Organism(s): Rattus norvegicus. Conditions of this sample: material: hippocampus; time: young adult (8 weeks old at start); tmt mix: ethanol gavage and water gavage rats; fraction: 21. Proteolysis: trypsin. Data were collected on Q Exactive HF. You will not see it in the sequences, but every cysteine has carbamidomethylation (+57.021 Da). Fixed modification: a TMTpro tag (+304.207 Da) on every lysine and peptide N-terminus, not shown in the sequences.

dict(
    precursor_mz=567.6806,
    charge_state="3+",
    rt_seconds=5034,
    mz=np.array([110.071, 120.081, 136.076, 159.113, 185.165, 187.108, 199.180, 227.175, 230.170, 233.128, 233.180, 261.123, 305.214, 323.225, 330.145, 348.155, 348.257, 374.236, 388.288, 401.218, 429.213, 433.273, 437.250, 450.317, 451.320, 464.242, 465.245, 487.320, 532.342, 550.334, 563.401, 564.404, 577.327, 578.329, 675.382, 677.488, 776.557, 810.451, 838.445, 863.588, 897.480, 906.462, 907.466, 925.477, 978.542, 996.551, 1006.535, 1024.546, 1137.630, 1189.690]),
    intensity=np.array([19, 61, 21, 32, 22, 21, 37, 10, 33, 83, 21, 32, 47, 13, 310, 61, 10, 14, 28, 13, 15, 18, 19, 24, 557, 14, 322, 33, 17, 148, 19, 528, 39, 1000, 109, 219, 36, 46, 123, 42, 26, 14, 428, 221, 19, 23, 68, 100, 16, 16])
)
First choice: CIPYSVLLK
Chance of being right: 0.99
Modified residues: only the fixed ones
Calculated monoisotopic mass: 1700.0192 Da
Error: +0.5 ppm
Cleavages seen: 8 of 8
Protein's organism: Rattus norvegicus
Residues whose order the peaks leave open: none
Assignments: 578.329 [b2]; 451.320 [y1]; 564.404 [y2]; 907.466 [b5-H2O]; 465.245 [b1]; 330.145 [internal PYS-H2O]; 925.477 [b5]; 677.488 [y3]; 550.334 [a2]; 838.445 [b4]; 675.382 [b3]; 1024.546 [b6]; 233.128 [internal PY-CO]; 1006.535 [b6-H2O]; 348.155 [internal PYS]; 305.214 [tag ion]; 810.451 [a4]; 863.588 [y5]; 199.180 [internal LL-CO]; 776.557 [y4]; 159.113 [internal SV-CO]; 261.123 [internal PY]; 897.480 [a5]; 996.551 [a6]; 136.076 [immonium Y]; 187.108 [internal SV]; 437.250 [a1]; 1137.630 [b7]; 227.175 [internal LL]